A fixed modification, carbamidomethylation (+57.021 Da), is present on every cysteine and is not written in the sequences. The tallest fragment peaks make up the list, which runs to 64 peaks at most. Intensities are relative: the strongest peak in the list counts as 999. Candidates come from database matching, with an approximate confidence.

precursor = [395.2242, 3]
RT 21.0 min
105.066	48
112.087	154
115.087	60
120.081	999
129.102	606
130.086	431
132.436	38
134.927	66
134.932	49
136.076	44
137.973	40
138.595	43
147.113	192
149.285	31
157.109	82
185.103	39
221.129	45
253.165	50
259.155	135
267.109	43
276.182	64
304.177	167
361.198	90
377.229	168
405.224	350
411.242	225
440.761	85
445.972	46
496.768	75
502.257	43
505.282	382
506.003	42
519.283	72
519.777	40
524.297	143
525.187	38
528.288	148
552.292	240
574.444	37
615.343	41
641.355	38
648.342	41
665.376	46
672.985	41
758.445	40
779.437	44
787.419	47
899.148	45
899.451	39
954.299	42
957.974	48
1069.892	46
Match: RFTFIRSEK
Probability correct: 99%
Formula: C54H86N16O14 | Error: -0.1 ppm | Backbone bonds with an ion: 6 of 8 | Protein: Interleukin-1 receptor antagonist protein (Il1rn, P25085)
Identified fragments: R-NH3 immonium at 112.087, F immonium at 120.081, y(1)-H2O at 129.102, y(1)-NH3 at 130.086, y(1) at 147.113, a(2) at 276.182, b(2) at 304.177, a(3) at 377.229, b(3) at 405.224, b(6)²⁺ at 411.242, y(4)-NH3 at 502.257, y(4) at 519.283, a(4) at 524.297, b(4) at 552.292, y(5)-NH3 at 615.343, b(5) at 665.376, y(6) at 779.437

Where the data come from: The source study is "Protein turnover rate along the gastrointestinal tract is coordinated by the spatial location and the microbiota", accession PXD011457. The analysed material came from Mus musculus. The study measures protein turnover and expression of intestinal epithelial cell proteins in mice by in vivo stable isotope labelling over time. Five intestinal segments are compared, and germ-free mice are compared with conventionally raised mice. Recorded for this sample: treatment: germ-free. Proteolytic enzyme: trypsin. MS2 fragmentation method: HCD.